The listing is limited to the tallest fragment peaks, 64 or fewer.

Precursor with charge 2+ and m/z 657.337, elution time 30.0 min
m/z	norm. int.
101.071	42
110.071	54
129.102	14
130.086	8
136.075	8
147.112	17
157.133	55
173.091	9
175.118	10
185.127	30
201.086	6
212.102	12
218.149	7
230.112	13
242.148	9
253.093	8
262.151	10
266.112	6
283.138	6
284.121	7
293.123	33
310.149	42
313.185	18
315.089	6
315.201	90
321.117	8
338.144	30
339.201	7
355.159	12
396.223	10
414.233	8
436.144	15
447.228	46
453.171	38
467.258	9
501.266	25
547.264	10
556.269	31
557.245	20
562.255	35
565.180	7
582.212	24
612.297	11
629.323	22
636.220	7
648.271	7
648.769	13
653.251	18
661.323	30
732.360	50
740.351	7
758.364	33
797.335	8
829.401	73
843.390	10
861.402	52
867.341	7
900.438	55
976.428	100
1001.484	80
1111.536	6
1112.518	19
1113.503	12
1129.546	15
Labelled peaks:
147.11,y1
218.15,y2
315.20,y3
501.27,y5
629.32,y6
758.36,y7
829.40,y8
900.44,y9
1001.48,y10
1129.55,y11
185.13,b2
313.19,b3
414.23,b4
129.10,y1-18
130.09,y1-17
612.30,y6-17
740.35,y7-18
1111.54,y11-18
1112.52,y11-17
556.27,y11-18^2
396.22,b4-18
467.26,b5-18
157.13,a2
173.09,internal TA
201.09,internal AE
212.10,internal QT-18
230.11,internal QT
242.15,internal LQ
266.11,internal GEP-18
284.12,internal GEP
355.16,internal GEPA
101.07,imm(Q)
Putative peptide: ALQTAAEQGEPAK
Confidence: 99%
Modifications: none; Molecular formula: C55H92N16O21; Explained intensity: 51%; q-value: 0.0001; Protein: Glutamyl-tRNA reductase (hemA, Q9KQ24); Protein's organism: Vibrio cholerae; Measured neutral mass: 1312.659 Da; Stretches of unproven order: A1-L2, G9-E10

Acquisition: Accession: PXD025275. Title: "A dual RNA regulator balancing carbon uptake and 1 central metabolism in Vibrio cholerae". Material from Vibrio cholerae O1 biovar El Tor str. N16961 was analysed. The sample: material: cell lysate immunoprecipitate; genotype: wild type with SPA-tagged vcdP over-expression plasmid; treatment: anti-FLAG pull-down; medium: LB; time: mid-log phase. The digest was prepared with trypsin. For these measurements the instrument was Q Exactive Plus and fragmentation was done by HCD.